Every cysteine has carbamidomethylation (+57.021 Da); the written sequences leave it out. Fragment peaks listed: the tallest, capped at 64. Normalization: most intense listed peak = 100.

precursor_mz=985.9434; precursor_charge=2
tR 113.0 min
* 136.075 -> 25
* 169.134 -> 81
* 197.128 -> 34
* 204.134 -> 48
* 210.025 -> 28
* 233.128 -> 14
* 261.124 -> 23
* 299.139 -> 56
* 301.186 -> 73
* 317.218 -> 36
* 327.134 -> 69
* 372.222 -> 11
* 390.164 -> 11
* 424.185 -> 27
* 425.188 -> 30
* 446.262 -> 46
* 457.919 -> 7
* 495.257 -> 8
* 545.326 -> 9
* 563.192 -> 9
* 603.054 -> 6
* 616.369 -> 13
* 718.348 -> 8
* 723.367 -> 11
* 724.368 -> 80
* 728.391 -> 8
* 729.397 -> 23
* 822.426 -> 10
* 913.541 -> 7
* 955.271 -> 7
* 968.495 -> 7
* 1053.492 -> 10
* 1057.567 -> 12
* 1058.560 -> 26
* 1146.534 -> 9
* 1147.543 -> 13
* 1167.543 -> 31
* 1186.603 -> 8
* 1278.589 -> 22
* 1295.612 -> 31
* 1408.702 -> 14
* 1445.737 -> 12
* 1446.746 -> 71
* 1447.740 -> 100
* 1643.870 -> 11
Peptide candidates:
#1 GMMDQIQNCNYAVELGK: 0.99
Mods: only the fixed ones; Elemental formula: C81H131N23O28S3; Monoisotopic mass: 1969.8696 Da; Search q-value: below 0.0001; Source protein: Calponin-homology (CH) domain-containing protein (plst-1, U4PMA7); Observed mass: 1969.872 Da; Order taken from the database: G1-Q5, C9-Y11, G16-K17
Interpreted peaks: {"204.134": "y2", "317.218": "y3", "446.262": "y4", "545.326": "y5", "616.369": "y6", "1053.492": "y9", "1167.543": "y10", "1295.612": "y11", "1408.702": "y12", "563.192": "b5", "1278.589": "y11-NH3", "136.075": "Imm-Y"}
Further peaks fit a co-eluting peptide: YYPVPYESGLAGEGLAPGK, 2+, precursor 984.49. Ions: y3 301.186, b2 327.134, y4 372.222, b3 424.185, y8 728.391

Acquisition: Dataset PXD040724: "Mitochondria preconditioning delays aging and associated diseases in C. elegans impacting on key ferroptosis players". Biological source: Caenorhabditis elegans. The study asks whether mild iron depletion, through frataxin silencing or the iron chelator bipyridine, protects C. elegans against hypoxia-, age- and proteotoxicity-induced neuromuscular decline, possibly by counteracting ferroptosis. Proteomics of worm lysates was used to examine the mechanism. Conditions of this sample: material: whole worms; extract: tryptic digest of worm lysate. Digest: trypsin. Instrument | Q Exactive.